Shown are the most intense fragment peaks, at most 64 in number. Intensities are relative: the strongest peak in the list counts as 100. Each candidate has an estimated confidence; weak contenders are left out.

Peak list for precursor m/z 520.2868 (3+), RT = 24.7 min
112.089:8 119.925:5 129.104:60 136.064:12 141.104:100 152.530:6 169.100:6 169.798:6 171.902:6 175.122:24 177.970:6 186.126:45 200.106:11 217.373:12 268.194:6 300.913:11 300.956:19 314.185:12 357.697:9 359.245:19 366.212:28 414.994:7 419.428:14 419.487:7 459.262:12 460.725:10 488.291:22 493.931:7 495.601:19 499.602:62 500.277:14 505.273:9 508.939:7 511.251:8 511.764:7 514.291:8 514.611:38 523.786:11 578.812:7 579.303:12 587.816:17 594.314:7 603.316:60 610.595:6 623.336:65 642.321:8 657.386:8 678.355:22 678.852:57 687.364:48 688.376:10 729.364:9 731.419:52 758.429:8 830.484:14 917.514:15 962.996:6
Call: [+57.0215]-KQAQESVKDEAIR (confidence 50%); alternatively K[+57.0215]QAQESVKDEAIR (confidence 40%)
Source protein: Small ribosomal subunit protein uS2 (rpsB, A0A1D2K665)
Protein positions: 74-86
Organism: Brochothrix thermosphacta
Observed mass: 1557.839 Da
Fragment ions for the first candidate:
623.336	y11++
603.316	y5
678.852	y12-NH3++
731.419	y6
687.364	y12++
186.126	b1
514.611	p-NH3+++
366.212	y6++
175.122	y1
488.291	y4
678.355	y12-H2O++
359.245	y3
587.816	y10++
917.514	y8
830.484	y7
314.185	b2
579.303	y10-NH3++
459.262	y8++
200.106	int. QA
523.786	y9++
729.364	b6
357.697	y6-NH3++
112.089	immonium R-NH3
642.321	b5
578.812	y10-H2O++

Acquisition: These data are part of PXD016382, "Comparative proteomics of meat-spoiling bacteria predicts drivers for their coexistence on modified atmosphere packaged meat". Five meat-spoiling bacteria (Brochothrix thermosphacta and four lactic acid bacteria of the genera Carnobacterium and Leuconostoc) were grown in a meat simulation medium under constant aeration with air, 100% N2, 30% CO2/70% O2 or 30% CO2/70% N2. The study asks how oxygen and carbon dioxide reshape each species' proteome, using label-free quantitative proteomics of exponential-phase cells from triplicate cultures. Sample details: material: bacterial cells; medium: meat simulation medium; time: exponential growth phase. Digestion protease: trypsin. Instrument: Q Exactive HF-X; fragmentation: HCD.